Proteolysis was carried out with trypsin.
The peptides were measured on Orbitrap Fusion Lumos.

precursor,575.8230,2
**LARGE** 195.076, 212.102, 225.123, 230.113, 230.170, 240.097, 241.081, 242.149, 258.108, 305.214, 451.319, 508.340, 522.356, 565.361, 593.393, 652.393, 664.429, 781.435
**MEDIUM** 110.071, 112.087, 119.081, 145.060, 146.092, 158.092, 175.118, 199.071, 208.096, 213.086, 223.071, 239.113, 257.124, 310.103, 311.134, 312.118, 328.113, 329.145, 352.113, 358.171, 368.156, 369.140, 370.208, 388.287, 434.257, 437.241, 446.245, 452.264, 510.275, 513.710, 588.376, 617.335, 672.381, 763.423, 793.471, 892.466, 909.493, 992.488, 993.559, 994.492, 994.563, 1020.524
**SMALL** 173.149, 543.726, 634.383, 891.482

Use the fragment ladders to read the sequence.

For the precursor at m/z 575.8230 in charge state 2+, the neutral mass is 1149.631 Da.

y series from the C-terminal end, starting value H2O + H+ (19.018):
y1 451.319: +432.301 = K(+304.21)
y2 522.356: +71.037 = A
y3 593.393: +71.037 = A
y4 664.429: +71.036 = A
y5 793.471: +129.042 = E
Mass difference, last y ion to MH+: 357.17 = a gap, not read here

Starting from a proton (1.007), the b series reads from the N-terminus:
b2 230.113: +229.106 = maybe Q + T; order not shown
b3 358.171: +128.058 = Q

Together the steps give [229.106]QEAAAK[TMTpro], with each open stretch written as its mass.

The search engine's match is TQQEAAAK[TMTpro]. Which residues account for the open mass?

229.106 = TQ (calculated 229.106)
Peptide mass: 1149.631 Da (calculated).

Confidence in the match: 99%
Peak assignments:
b2-H2O: 212.102
b2-NH3: 213.086
b2: 230.113
cleaved tag: 305.214
int. QEA-H2O: 311.134
int. QEA: 329.145
b3: 358.171
y1: 451.319
y6-H2O(2+): 452.264
y2: 522.356
y3: 593.393
y4: 664.429
y5: 793.471